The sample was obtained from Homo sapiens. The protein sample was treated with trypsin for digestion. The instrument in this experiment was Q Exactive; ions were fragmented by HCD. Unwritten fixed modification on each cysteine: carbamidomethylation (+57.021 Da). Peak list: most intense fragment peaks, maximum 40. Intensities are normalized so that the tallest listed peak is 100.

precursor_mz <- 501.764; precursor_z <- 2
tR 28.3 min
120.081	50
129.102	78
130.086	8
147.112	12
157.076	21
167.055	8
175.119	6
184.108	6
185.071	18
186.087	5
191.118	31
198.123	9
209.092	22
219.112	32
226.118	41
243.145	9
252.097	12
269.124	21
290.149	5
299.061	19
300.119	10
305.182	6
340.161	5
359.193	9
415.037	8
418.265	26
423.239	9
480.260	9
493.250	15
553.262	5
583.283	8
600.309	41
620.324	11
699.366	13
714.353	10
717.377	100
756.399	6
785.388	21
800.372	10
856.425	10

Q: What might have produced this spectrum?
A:
  [Carbamyl]-NKPSDLGTK: 0.85

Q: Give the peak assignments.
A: 147.112 y1, 305.182 y3, 418.265 y4, 620.324 y6, 717.377 y7, 359.193 y7++, 423.239 y8++, 129.102 y1-H2O, 130.086 y1-NH3, 699.366 y7-H2O, 269.124 b2-NH3, 493.250 precursor-NH3++, 300.119 int. PSD

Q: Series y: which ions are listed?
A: y1, y3, y4, y6, y7 and y8.

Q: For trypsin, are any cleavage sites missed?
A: None present.